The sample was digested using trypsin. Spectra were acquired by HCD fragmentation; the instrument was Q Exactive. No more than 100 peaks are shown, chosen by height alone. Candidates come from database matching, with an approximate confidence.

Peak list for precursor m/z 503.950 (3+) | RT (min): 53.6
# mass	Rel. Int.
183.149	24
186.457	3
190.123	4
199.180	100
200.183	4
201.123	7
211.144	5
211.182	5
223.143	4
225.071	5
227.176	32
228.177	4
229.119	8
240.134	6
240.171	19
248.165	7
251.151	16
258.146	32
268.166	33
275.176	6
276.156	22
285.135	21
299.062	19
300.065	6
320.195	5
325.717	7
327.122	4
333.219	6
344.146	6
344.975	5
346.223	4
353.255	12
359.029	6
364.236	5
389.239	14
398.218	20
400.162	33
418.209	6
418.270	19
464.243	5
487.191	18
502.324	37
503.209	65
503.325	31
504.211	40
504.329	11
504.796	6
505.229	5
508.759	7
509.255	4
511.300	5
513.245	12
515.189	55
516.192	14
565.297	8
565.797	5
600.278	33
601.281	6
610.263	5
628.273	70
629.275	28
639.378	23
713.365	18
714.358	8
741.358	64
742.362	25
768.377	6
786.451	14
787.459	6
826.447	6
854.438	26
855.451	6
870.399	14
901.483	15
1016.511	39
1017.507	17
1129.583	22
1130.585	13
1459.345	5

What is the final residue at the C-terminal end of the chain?
Lysine, K.

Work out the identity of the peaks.
y2+ 276.156, y3+ 389.239, y4+ 502.324, y5+ 639.378, y5++ 320.195, y6+ 786.451, y7+ 901.483, y8+ 1016.511, y8++ 508.759, y9+ 1129.583, y9++ 565.297, b3+ 268.166, y2-H2O+ 258.146, a3+ 240.171, internal-LDD 344.146, internal-HLI 364.236, internal-FHL 398.218, internal-DFH 400.162, internal-FHLI 511.300, internal-DFHL 513.245, internal-DDFH 515.189, y8++ M+1 509.255, internal-DDFH M+1 516.192, y9++ M+1 565.797, y6+ M+1 787.459, y8+ M+1 1017.507, y9+ M+1 1130.585

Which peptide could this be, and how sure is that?
GPLLLDDFHLIEK 99%